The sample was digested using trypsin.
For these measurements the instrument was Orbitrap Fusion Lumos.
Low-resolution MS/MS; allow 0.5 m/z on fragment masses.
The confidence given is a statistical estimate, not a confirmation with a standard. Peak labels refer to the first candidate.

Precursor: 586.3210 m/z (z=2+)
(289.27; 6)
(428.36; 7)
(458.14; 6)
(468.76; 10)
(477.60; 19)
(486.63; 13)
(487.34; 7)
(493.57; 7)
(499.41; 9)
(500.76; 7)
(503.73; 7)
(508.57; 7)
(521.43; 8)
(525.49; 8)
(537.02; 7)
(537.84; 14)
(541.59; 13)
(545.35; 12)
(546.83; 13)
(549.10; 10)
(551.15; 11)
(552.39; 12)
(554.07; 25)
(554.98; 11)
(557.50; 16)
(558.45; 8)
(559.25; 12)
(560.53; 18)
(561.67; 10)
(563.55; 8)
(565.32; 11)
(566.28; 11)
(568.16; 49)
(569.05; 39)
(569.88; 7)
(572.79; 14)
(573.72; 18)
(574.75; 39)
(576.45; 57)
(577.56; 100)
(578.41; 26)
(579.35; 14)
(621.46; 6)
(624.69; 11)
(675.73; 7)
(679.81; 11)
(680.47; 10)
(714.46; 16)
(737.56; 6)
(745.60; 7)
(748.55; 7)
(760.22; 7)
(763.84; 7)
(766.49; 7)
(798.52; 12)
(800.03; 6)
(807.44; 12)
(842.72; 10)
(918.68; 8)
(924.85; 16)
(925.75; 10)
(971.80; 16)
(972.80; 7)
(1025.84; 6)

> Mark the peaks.
289.27 = y3 +AAK; 499.41 = y5 +PL; 714.46 = y7 +QS; 842.72 = y8 +Q; 458.14 = b4; 568.16 = b5-H2O; 577.56 = prec-H2O²⁺

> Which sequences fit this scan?
TVEQQSPLAAK - 90%